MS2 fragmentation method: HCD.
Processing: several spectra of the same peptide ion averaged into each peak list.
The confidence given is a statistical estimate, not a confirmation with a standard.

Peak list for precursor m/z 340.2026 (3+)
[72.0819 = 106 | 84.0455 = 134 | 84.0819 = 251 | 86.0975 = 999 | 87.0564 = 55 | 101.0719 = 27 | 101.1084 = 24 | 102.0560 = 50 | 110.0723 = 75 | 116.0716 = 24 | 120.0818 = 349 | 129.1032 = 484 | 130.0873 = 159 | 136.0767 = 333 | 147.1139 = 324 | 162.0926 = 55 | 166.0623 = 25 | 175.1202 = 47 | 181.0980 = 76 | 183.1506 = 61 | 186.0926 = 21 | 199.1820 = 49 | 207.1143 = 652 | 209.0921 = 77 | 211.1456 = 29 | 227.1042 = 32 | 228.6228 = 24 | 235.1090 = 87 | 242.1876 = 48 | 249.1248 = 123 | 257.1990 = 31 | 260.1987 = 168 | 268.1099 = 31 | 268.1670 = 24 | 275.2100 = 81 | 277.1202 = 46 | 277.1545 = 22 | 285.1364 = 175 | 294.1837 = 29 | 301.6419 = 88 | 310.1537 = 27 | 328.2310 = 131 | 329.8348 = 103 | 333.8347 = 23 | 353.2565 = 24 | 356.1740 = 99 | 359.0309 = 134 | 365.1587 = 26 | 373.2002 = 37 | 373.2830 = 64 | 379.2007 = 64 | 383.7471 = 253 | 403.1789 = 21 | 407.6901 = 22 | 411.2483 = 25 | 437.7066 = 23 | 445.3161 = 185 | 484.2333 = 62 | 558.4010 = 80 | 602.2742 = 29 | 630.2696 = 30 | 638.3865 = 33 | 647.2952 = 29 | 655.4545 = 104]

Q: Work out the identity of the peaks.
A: imm(E-H2O) at 84.0455 | imm(K-NH3) at 84.0819 | imm(L/I) at 86.0975 | imm(K) at 101.1084 | imm(E) at 102.0560 | imm(F) at 120.0818 | y1-H2O at 129.1032 | y1-NH3 at 130.0873 | y1 at 147.1139 | PL-CO internal at 183.1506 | a2 at 207.1143 | EP-H2O internal at 209.0921 | PL internal at 211.1456 | EP internal at 227.1042 | b2 at 235.1090 | LK internal at 242.1876 | FE-CO internal at 249.1248 | y2-H2O at 257.1990 | PLG internal at 268.1670 | y2 at 275.2100 | FE internal at 277.1202 | y6++ at 328.2310 | y7-H2O++ at 383.7471 | y4 at 445.3161 | y5 at 558.4010 | y6 at 655.4545

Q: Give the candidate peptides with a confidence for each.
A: SFEPLGLKK
Certainty: confident, 99%

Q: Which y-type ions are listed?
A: y1, y2, y4, y5 and y6.